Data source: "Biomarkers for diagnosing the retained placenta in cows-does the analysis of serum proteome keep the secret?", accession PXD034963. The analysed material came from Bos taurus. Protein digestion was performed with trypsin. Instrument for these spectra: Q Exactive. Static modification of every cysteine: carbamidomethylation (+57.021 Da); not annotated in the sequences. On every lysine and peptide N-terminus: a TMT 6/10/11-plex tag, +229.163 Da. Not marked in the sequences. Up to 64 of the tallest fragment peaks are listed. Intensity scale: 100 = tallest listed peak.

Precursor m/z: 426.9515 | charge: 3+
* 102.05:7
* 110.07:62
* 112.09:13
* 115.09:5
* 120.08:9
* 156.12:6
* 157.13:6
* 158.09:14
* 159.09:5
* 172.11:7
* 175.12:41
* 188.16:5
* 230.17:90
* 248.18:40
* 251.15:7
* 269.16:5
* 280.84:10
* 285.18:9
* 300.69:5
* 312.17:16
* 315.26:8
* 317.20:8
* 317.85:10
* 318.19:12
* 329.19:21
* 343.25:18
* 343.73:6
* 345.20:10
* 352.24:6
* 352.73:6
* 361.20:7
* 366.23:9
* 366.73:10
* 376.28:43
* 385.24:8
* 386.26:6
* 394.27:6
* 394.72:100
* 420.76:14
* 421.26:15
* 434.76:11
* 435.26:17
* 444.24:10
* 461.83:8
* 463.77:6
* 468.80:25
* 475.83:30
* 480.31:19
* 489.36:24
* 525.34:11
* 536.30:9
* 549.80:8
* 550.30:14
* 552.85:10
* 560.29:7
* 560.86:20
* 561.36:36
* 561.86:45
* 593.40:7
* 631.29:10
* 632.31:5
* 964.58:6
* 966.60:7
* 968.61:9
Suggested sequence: LHLKPGR - confident, 99%
PTMs: only the fixed ones; Theoretical neutral mass: 1277.8338 Da; Share of listed intensity explained: 36%; Backbone bonds with an ion: 5 of 6; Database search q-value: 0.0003; Organism: Bos taurus; Observed mass: 1277.833 Da
Fragment ions: immonium H at 110.07; immonium R-NH3 at 112.09; y1-NH3 at 158.09; y1 at 175.12; whole tag at 230.17; y3-NH3 at 312.17; a1 at 315.26; y3 at 329.19; b1 at 343.25; y4^2+ at 343.73; y6^2+ at 468.80; b4^2+ at 475.83; b2 at 480.31; b3 at 593.40